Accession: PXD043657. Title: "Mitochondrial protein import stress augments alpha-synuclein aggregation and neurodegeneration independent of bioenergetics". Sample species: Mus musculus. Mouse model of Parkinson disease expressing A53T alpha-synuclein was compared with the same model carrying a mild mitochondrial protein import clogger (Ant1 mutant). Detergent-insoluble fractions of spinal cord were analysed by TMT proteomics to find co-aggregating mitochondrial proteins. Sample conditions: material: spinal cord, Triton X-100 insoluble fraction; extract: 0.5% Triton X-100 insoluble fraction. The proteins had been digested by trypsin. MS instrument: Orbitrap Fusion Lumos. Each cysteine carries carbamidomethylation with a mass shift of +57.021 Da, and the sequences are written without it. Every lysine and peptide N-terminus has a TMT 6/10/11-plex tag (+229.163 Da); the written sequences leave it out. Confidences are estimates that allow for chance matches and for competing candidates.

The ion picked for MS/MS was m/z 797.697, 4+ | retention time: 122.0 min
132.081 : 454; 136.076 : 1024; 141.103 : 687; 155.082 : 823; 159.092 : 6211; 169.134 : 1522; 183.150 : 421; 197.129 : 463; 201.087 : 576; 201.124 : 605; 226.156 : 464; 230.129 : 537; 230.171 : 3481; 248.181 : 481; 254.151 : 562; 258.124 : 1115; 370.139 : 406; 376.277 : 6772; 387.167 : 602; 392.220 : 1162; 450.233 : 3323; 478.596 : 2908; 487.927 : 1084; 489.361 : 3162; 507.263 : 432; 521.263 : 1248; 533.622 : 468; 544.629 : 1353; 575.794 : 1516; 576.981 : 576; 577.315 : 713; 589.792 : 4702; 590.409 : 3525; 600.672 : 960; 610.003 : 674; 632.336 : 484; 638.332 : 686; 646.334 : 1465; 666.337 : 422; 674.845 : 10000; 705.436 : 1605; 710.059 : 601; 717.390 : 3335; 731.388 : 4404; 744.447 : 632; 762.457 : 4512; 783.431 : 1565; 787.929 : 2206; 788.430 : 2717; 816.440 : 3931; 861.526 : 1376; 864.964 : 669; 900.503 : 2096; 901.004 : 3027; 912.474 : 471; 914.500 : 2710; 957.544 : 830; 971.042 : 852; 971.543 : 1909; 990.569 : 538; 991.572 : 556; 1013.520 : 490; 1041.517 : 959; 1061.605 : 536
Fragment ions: 376.277 (y1); 489.361 (y2); 590.409 (y3); 705.436 (y4); 762.457 (y5); 861.526 (y6); 990.569 (y7); 1061.605 (y8); 783.431 (b5); 392.220 (b5(2+)); 912.474 (b6); 1041.517 (b7); 521.263 (b7(2+)); 589.792 (b8(2+)); 646.334 (b9(2+)); 674.845 (b10(2+)); 450.233 (b10(3+)); 731.388 (b11(2+)); 487.927 (b11(3+)); 787.929 (b12(2+)); 816.440 (b13(2+)); 544.629 (b13(3+)); 864.964 (b14(2+)); 576.981 (b14(3+)); 914.500 (b15(2+)); 610.003 (b15(3+)); 971.042 (b16(2+)); 744.447 (y5-H2O); 666.337 (b10-NH3(2+)); 1013.520 (a7); 155.082 (internal-GP); 169.134 (internal-PV-CO); 197.129 (internal-PV); 201.087 (internal-AE); 230.129 (internal-WA-CO); 254.151 (internal-GPV); 258.124 (internal-WA); 387.167 (internal-WAE); 159.092 (immonium W); 230.171 (whole tag); 577.315 (b14(3+) M+1); 788.430 (b12(2+) M+1); 971.543 (b16(2+) M+1); 991.572 (y7 M+1)
Assignment: QRGPDEEHLGILGPVIWAEVGDTIK
Certainty: very high
Elemental formula: C138[13C]8H233N35[15N]2O42; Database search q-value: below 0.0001; Species: Mus musculus; Residues whose order the peaks leave open: Q1-D5